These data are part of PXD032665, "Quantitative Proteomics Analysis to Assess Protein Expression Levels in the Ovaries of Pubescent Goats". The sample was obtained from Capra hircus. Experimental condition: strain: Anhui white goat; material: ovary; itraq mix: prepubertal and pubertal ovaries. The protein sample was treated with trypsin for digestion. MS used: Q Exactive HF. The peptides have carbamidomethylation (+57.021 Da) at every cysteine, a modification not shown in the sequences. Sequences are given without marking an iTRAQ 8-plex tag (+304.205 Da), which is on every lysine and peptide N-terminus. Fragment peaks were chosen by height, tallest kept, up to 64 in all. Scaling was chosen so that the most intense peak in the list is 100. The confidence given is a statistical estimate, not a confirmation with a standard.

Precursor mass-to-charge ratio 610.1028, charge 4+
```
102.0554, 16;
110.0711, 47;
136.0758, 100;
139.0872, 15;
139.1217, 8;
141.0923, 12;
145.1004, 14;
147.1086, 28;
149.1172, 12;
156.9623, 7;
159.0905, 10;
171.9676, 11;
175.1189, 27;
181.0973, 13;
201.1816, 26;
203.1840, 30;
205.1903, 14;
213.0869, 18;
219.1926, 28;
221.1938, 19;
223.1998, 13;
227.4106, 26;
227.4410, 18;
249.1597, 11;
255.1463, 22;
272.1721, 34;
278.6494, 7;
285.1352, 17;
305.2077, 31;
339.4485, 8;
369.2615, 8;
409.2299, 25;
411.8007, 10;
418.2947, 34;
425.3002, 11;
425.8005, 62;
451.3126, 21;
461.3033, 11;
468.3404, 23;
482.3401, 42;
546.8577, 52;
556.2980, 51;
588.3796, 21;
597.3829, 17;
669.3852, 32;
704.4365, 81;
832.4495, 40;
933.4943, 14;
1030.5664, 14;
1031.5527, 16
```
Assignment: IKLETVDPTYIFHPR (high, 99%)
PTMs: only the fixed ones
Elemental formula: C100[13C]14H181N27[15N]2O29
Protein: Ubiquitin conjugation factor E4 (UBE4B, A0A8C2R529)
Location: 751-765
Species: Capra hircus
Neutral mass: 2436.382 Da
Stretches of unproven order: V6-D7
Fragment annotation: 102.0554 (imm E); 110.0711 (imm H); 136.0758 (imm Y); 175.1189 (y1); 213.0869 (int(DP)); 255.1463 (y2-NH3); 272.1721 (y2); 278.6494 (y4 2+); 285.1352 (int(FH)); 409.2299 (y3); 418.2947 (b1); 425.8005 (b2 2+); 482.3401 (b3 2+); 546.8577 (b4 2+); 556.2980 (y4); 588.3796 (b5-H2O 2+); 597.3829 (b5 2+); 669.3852 (y5); 704.4365 (b7 2+); 832.4495 (y6); 933.4943 (y7); 1030.5664 (y8)